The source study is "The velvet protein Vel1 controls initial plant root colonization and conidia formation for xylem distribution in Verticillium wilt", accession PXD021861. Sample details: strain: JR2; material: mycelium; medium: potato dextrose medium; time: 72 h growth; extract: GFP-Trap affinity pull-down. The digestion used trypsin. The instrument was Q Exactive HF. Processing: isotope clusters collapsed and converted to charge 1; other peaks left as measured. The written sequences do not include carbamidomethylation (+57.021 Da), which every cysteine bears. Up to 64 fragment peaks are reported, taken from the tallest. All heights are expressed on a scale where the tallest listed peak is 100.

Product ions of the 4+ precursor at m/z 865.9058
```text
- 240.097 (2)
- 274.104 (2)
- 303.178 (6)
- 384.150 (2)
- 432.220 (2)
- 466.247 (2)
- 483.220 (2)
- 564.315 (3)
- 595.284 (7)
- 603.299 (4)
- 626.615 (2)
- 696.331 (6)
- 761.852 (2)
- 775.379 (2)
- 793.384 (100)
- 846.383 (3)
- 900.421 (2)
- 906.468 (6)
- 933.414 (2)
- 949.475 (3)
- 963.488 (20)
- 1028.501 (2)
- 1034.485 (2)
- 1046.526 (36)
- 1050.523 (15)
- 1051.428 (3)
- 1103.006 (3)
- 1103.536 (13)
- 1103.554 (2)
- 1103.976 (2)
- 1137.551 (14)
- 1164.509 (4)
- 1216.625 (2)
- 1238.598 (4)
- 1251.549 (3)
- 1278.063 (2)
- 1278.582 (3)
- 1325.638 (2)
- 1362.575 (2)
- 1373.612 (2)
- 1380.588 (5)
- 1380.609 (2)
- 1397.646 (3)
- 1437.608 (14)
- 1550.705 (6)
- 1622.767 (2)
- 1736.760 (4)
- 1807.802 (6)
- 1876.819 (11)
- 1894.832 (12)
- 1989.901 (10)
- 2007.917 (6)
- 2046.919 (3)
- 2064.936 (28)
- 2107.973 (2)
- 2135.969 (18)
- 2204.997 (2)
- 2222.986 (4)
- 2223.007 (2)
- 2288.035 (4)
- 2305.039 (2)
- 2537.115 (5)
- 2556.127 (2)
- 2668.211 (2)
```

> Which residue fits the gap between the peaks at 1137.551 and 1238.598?
Measured gap 101.047 versus residue mass 101.048: a match to threonine (T).

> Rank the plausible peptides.
HASGLHGADSLSYTHSDASLGASTSSGLPTYEQR
Reliability: 0.99

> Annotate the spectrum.
793.384 y6 | 2064.936 b21 | 963.488 y8 | 2135.969 b22 | 1050.523 y9 | 1137.551 y10 | 1894.832 b19 | 1876.819 b19-H2O | 1989.901 b20-H2O | 595.284 y4 | 1807.802 b18 | 696.331 y5 | 906.468 y7 | 2007.917 b20 | 303.178 y2 | 2537.115 b27-H2O | 1736.760 b17 | 603.299 b6 | 1238.598 y11 | 1278.582 b13-H2O | 846.383 b9 | 1397.646 b14 | 2046.919 b21-H2O | 1103.006 b23-H2O++ | 432.220 y3 | 2204.997 b23-H2O | 2668.211 b28 | 775.379 y6-H2O | 1325.638 y12 | 274.104 internal ADS | 933.414 b10 | 1278.063 b27++ | 2107.973 a22 | 2223.007 b23

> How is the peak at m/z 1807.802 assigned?
mz=1807.802; ion=b18; description=the first 18 residues (HASGLHGADSLSYTHSDA), charge 1+

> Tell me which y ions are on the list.
y2, y3, y4, y5, y6, y7, y8, y9, y10, y11 and y12.